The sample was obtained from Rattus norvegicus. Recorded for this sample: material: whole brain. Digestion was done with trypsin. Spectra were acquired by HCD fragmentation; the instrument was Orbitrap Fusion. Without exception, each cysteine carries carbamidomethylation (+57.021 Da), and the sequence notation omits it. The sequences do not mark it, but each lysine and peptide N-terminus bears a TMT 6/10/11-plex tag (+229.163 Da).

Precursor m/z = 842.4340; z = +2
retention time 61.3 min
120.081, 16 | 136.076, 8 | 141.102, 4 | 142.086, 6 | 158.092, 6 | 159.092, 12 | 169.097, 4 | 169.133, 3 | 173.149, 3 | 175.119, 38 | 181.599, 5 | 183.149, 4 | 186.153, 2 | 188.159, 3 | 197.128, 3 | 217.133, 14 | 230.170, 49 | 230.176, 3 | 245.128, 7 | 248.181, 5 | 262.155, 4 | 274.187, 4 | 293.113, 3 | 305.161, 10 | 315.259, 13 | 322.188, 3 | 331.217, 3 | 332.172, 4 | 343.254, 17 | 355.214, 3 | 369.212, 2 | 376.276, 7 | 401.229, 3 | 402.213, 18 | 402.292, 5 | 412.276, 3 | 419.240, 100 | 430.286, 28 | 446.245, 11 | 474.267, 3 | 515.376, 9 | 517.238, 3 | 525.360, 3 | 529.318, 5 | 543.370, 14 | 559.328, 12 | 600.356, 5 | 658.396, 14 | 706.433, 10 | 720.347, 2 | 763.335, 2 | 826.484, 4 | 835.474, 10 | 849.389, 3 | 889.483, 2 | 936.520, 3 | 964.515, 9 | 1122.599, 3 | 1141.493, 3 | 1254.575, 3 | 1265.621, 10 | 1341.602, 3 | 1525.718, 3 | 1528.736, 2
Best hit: LSIYEEWDPFR (0.99)
Modified residues: only the fixed ones
Formula: C77[13C]4H115N16[15N]O22
Calculated mass: 1682.8507 Da
Explained intensity: 76%
Bond coverage: 9 of 10
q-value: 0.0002
From protein: TIAM Rac1 associated GEF 1 (Tiam1, A0ABK0LCY7)
Protein positions: 1338-1348
Observed mass: 1682.853 Da
Peak labels:
y1 175.119
y2 322.188
y3 419.240
y5 720.347
y6 849.389
y8 1141.493
y9 1254.575
y10 1341.602
b1 343.254
b2 430.286
b3 543.370
b4 706.433
b5 835.474
b6 964.515
b8 1265.621
y1-NH3 158.092
y2-NH3 305.161
y3-H2O 401.229
y3-NH3 402.213
y4-NH3 517.238
b2-H2O 412.276
b3-H2O 525.360
a1 315.259
a2 402.292
a3 515.376
a6 936.520
int. PF-CO 217.133
int. PF 245.128
int. YE 293.113
imm(F) 120.081
imm(Y) 136.076
imm(W) 159.092
tag ion 230.170